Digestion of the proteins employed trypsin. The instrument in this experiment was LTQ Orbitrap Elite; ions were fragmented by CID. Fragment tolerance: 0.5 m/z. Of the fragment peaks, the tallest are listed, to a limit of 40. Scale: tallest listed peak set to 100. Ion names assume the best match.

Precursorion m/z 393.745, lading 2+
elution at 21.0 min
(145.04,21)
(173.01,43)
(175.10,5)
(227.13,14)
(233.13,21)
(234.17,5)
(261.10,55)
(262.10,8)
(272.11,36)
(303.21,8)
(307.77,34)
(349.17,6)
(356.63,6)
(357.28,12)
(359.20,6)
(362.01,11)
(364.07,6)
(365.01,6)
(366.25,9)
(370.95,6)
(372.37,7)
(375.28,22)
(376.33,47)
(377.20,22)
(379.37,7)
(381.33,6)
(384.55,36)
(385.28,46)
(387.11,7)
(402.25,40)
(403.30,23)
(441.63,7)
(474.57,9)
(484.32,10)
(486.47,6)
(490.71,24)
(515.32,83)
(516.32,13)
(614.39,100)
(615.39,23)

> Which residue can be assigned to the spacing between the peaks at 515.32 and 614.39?
The gap equals 99.07 and corresponds to valine (V), which has a residue mass of 99.07.

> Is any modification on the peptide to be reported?
No, none to report.

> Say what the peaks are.
175.10,y1
303.21,y2
402.25,y3
515.32,y4
614.39,y5
307.77,y5^2
173.01,b2
272.11,b3
484.32,b5
145.04,a2
357.28,a4
384.55,p-H2O^2
516.32,y4 isotope
615.39,y5 isotope

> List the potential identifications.
#1 TAVIVQR: 99%

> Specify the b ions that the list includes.
b2, b3 and b5.

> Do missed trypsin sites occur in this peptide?
Zero.

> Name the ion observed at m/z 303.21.
Peak at m/z 303.21, assigned y2: the last 2 residues (QR), charge 1+.